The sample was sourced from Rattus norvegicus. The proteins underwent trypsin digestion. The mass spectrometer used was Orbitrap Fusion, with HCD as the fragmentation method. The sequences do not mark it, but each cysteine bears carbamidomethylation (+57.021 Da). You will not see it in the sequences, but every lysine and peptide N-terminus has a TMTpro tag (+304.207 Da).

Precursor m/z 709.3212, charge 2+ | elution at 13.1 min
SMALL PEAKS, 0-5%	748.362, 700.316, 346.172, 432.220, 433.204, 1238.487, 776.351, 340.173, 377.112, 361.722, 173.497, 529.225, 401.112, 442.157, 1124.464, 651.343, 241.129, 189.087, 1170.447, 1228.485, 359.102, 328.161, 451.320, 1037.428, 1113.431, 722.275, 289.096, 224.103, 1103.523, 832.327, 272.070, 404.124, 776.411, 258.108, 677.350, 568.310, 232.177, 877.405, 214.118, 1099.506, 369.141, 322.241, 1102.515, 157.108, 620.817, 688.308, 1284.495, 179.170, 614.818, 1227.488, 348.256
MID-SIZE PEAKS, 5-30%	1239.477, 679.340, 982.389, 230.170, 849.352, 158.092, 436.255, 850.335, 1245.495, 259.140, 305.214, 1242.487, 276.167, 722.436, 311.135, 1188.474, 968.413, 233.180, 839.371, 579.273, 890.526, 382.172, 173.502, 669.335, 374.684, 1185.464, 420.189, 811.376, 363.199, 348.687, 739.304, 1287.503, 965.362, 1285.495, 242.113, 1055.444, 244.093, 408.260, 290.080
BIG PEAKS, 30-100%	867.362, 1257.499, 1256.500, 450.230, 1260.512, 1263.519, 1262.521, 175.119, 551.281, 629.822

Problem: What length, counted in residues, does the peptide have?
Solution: It contains 9 residues.

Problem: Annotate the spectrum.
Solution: y1-18 157.108 | y1-17 158.092 | y1 175.119 | y2-17 259.140 | y2 276.167 | tag ion 305.214 | y3-17 346.172 | internal CES-18 359.102 | y3 363.199 | internal CES 377.112 | internal DQC 404.124 | a1 408.260 | y4-18 432.220 | y4-17 433.204 | b1 436.255 | y4 450.230 | b2 551.281 | y5 579.273 | a3 651.343 | b3 679.340 | prec-18^2 700.316 | y6-17 722.275 | y6 739.304 | a4 811.376 | b4 839.371 | y7-18 849.352 | y7-17 850.335 | y7 867.362 | y8-17 965.362 | b5 968.413 | y8 982.389 | b6-18 1037.428 | b6 1055.444 | b7-18 1124.464

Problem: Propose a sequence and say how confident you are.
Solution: MDQCESSTR
How sure: firm

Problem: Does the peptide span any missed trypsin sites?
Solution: It has none.

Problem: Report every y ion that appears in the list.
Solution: y1, y2, y3, y4, y5, y6, y7 and y8.